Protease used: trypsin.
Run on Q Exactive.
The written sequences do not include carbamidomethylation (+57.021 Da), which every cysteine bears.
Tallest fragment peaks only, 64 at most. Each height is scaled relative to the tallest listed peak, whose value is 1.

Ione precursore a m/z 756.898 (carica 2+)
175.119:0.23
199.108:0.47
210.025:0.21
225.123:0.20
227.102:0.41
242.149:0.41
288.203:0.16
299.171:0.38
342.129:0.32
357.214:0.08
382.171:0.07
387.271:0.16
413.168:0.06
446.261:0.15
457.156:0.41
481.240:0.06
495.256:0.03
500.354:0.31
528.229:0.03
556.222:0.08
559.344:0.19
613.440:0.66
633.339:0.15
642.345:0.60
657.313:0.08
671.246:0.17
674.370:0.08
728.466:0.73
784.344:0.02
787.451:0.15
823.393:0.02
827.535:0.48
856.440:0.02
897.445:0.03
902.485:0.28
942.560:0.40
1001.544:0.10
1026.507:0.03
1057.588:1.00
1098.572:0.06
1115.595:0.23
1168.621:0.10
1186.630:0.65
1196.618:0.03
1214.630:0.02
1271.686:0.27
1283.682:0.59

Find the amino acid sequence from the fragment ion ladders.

The precursor has m/z 756.898 and charge 2+, which gives a neutral mass of 1511.781 Da.

Beginning at water plus a proton (19.018), read the y ions from the C-terminus:
y1 175.119: +156.101 = R
y2 288.203: +113.084 = L/I
y3 387.271: +99.068 = V
y4 500.354: +113.083 = L/I
y5 613.440: +113.086 = L/I
y6 728.466: +115.026 = D
y7 827.535: +99.069 = V
y8 942.560: +115.025 = D
y9 1057.588: +115.028 = D
y10 1186.630: +129.042 = E
y11 1283.682: +97.052 = P
Taking the last y ion from MH+ leaves 229.11 = tentatively Q + T, order unknown

So far the sequence reads [229.11]PEDDVDLLVLR, with masses in place of the unread parts. L stands for leucine or isoleucine, which have the same mass.

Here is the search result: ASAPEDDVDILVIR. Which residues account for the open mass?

- ASA: calculated 229.106, observed 229.11
The whole peptide comes to 1511.783 Da, against 1511.781 measured.

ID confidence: 99%
Identified fragments: 1057.588 y9+; 728.466 y6+; 613.440 y5+; 1186.630 y10+; 642.345 y11++; 1283.682 y11+; 827.535 y7+; 199.108 internal PE-CO; 457.156 internal PEDD; 227.102 internal PE; 942.560 y8+; 342.129 internal PED; 500.354 y4+; 175.119 y1+; 387.271 y3+; 288.203 y2+; 633.339 y11-H2O++; 1168.621 y10-H2O+; 556.222 internal PEDDV; 413.168 internal APED